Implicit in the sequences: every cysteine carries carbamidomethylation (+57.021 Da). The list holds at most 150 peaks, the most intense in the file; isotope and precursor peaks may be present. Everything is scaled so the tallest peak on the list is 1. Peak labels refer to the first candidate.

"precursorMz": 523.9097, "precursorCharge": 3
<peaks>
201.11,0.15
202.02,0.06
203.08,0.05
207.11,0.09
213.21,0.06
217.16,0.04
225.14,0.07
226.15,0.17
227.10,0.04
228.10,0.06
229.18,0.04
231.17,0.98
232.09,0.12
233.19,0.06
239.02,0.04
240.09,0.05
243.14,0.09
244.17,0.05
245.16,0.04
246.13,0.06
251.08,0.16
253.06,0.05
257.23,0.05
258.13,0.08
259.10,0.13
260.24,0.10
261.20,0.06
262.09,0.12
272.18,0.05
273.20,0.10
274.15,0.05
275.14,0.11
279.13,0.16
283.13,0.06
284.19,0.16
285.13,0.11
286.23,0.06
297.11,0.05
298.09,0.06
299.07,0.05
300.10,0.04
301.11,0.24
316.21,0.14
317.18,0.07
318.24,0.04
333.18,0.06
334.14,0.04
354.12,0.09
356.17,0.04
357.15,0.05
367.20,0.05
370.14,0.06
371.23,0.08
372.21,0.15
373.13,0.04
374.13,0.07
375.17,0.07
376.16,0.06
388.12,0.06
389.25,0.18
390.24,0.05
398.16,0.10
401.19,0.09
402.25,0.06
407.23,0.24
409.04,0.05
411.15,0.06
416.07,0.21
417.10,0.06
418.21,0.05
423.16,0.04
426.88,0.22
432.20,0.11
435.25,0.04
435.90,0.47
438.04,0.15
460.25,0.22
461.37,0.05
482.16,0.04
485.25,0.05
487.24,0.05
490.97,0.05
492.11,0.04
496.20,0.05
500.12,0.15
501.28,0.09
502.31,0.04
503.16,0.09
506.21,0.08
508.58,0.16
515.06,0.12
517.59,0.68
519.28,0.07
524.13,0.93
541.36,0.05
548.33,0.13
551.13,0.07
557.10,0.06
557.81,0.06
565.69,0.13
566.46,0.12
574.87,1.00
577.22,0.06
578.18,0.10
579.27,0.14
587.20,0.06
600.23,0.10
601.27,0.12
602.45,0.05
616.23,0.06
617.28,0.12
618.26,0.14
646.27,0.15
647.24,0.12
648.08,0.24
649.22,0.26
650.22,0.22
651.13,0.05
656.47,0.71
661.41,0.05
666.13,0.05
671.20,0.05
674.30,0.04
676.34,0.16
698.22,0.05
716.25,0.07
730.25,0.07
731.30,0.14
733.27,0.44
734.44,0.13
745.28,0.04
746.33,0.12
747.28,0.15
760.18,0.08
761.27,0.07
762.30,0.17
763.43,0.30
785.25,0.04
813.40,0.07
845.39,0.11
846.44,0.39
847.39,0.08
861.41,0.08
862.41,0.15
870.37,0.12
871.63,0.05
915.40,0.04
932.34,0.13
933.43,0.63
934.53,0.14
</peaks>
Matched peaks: 275.14 (y2); 389.25 (y3); 460.25 (y4); 646.27 (y5); 733.27 (y6); 870.37 (y7); 435.90 (y7(2+)); 517.59 (y8(2+)); 574.87 (y9(2+)); 656.47 (y10(2+)); 259.10 (b2); 231.17 (a2); 390.24 (y3 isotope); 461.37 (y4 isotope); 734.44 (y6 isotope)
Match: [-17.0265]-QFYDYHSWANKK (near certain, 99%)
Theoretical neutral mass: 1568.7048 Da
Explained intensity: 28%
Protein: Uncharacterized protein YisT (yisT, O07939)
Neutral mass: 1568.707 Da
Residues the ladder does not order: Q1-F2

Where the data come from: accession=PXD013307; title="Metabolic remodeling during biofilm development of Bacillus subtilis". Sample origin: Bacillus subtilis subsp. subtilis NCIB 3610 = ATCC 6051 = DSM 10. Experimental condition: strain: NCIB 3610; material: pellicle biofilm cells; time: 32 h. The peptides come from proteins digested with trypsin. Precursors were fragmented using HCD. Low-resolution MS/MS; allow 0.5 m/z on fragment masses.